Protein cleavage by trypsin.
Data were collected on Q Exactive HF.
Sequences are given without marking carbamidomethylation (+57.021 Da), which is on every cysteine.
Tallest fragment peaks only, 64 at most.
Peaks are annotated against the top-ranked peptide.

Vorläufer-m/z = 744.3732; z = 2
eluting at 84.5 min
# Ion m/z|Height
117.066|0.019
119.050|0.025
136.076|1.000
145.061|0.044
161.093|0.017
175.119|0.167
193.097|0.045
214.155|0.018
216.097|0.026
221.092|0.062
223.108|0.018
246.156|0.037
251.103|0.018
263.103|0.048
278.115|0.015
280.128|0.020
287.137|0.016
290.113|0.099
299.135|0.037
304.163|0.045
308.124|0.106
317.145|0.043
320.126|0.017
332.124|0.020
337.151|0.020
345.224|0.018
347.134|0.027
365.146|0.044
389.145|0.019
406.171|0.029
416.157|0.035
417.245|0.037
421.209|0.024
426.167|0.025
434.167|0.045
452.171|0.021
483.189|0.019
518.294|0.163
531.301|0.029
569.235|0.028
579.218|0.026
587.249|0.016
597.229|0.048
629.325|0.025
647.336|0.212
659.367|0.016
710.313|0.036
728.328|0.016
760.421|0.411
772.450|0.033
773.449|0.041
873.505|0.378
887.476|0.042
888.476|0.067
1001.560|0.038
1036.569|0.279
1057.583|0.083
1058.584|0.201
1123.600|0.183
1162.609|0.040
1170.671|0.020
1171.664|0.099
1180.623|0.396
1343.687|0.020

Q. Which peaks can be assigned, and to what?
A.
* 175.119 = y1+
* 304.163 = y2+
* 417.245 = y3+
* 518.294 = y4+
* 647.336 = y5+
* 760.421 = y6+
* 873.505 = y7+
* 1036.569 = y8+
* 1123.600 = y9+
* 1180.623 = y10+
* 1343.687 = y11+
* 145.061 = b2+
* 308.124 = b3+
* 365.146 = b4+
* 728.328 = b7+
* 287.137 = y2-NH3+
* 629.325 = y5-H2O+
* 1162.609 = y10-H2O+
* 290.113 = b3-H2O+
* 347.134 = b4-H2O+
* 434.167 = b5-H2O+
* 597.229 = b6-H2O+
* 710.313 = b7-H2O+
* 117.066 = a2+
* 280.128 = a3+
* 337.151 = a4+
* 193.097 = int. GY-CO
* 221.092 = int. GY
* 223.108 = int. SY-CO
* 251.103 = int. SY
* 278.115 = int. GYG
* 421.209 = int. GSYL
* 136.076 = immonium Y

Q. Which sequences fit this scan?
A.
1. SGYGSYLLETLER - 0.99
Looks chimeric with: TSQLGLDLQWVAR, 2+, precursor 743.90. Ions: y2+ 246.156, b3+ 317.145, y3+ 345.224, y4+ 531.301, y5+ 659.367, y6+ 772.450, y7+ 887.476, y9+ 1057.583, y10+ 1170.671